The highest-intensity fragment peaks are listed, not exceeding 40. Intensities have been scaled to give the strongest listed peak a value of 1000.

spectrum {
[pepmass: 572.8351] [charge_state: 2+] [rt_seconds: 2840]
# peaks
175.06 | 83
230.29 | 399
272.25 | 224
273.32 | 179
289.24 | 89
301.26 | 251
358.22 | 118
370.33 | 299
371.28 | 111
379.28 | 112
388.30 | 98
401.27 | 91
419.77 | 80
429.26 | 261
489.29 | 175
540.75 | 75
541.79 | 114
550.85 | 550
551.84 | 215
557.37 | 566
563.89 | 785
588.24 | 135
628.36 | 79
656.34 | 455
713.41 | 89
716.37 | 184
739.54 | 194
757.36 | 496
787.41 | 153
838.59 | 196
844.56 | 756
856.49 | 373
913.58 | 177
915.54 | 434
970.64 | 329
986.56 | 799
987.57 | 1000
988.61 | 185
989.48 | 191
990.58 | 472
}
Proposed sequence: (+229.16)-AGAQVTVGGR
Confidence: 99%
Modified residues: a TMT 6/10/11-plex tag on the N-terminus | Formula: C45[13C]4H86N15[15N]O15 | Calculated mass: 1143.6563 Da | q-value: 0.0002 | Observed mass: 1143.656 Da | Order not shown by the fragments: none
What each peak is: y1+ = 175.06, y3-NH3+ = 272.25, y3+ = 289.24, b1+ = 301.26, b2+ = 358.22, y4-H2O+ = 370.33, y4+ = 388.30, a3+ = 401.27, b3+ = 429.26, y5+ = 489.29, b4+ = 557.37, prec-H2O++ = 563.89, y6+ = 588.24, a5+ = 628.36, b5+ = 656.34, y7+ = 716.37, b6-H2O+ = 739.54, b6+ = 757.36, y8+ = 787.41, b7-H2O+ = 838.59, y9+ = 844.56, b7+ = 856.49, b8+ = 913.58, b9+ = 970.64

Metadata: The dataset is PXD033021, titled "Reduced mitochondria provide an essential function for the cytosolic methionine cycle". Source organism: Paratrimastix pyriformis. The study maps the subcellular proteome of the free-living anaerobic flagellate Paratrimastix pyriformis, which has reduced mitochondria, using LOPIT. Differential centrifugation fractions were TMT-labelled, pooled into one multiplex and split into high-pH reversed-phase fractions, to assign proteins to organelles including those of one-carbon folate metabolism. Recorded for this sample: material: cells; tmt channels: differential centrifugation subcellular fractions (LOPIT). The digesting enzyme was trypsin. Instrument and fragmentation method: Orbitrap Fusion, CID. Low-resolution MS/MS; allow 0.5 m/z on fragment masses.